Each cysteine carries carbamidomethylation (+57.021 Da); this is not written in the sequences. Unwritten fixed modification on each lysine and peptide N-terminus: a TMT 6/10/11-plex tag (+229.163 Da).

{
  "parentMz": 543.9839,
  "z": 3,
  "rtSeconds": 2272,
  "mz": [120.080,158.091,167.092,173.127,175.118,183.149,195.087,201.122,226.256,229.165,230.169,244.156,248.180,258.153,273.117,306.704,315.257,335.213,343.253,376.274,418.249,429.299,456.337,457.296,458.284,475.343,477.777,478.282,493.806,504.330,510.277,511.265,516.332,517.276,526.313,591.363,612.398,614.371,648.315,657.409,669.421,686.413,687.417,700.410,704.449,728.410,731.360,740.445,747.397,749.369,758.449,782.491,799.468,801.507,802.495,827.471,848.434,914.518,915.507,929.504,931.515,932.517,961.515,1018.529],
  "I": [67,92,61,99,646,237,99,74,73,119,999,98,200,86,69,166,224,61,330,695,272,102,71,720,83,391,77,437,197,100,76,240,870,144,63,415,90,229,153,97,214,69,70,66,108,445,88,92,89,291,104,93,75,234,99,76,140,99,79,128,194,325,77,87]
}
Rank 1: TGEMTVLGHVK, near certain, 99%
Matched intensity: 29% | Source protein: DNA-directed RNA polymerase III subunit RPC4 (POLR3D, P05423) | Species: Homo sapiens | Precursor neutral mass: 1628.930 Da
Peaks accounted for: 376.274 -> y1, 475.343 -> y2, 612.398 -> y3, 306.704 -> y3^2, 669.421 -> y4, 335.213 -> y4^2, 782.491 -> y5, 517.276 -> b3, 648.315 -> b4, 749.369 -> b5, 848.434 -> b6, 961.515 -> b7, 1018.529 -> b8, 731.360 -> b5-18, 230.169 -> cleaved tag

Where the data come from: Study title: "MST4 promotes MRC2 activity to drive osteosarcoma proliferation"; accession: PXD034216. The sample was taken from Homo sapiens. Sample conditions: strain: SaOS-2; material: osteosarcoma cells; tmt mix: MST4 overexpression and empty vector control, three replicates each. Protease for the digest: trypsin. Fragment spectra were generated by HCD and measured on Orbitrap Fusion.